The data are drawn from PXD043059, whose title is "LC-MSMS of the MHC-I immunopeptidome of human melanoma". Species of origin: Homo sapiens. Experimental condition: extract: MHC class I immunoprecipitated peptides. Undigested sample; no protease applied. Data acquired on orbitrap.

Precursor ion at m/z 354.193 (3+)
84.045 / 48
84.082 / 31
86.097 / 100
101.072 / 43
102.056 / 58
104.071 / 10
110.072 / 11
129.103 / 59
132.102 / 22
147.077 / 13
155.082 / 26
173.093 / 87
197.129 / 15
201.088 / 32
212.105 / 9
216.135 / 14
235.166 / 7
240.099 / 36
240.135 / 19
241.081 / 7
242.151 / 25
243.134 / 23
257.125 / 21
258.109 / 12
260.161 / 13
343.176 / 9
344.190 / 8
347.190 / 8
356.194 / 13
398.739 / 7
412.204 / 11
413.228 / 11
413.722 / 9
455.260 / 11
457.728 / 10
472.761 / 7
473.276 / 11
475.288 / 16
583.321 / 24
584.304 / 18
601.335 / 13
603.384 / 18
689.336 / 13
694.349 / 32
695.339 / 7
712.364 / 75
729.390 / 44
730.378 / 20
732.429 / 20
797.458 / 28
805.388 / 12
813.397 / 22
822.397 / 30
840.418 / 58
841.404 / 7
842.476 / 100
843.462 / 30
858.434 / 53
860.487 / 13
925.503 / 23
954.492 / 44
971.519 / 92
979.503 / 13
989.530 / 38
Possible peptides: {"AEQEKSKQI": "confident"}
Formula: C44H77N13O17
Calculated mass: 1059.5560 Da
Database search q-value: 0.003
Species: Homo sapiens
Order not shown by the fragments: S6-K7
Peak annotations:
imm. E-H2O	84.045
imm. K-NH3	84.082
imm. L/I	86.097
imm. Q	101.072
imm. E	102.056
y1	132.102
a2	173.093
b2	201.088
y2-H2O	242.151
y2-NH3	243.134
y2	260.161
internal EKSK	473.276
y4	475.288
y5	603.384
y6	732.429
y7-H2O	842.476
y7-NH3	843.462
y7	860.487
y8-H2O	971.519
y8	989.530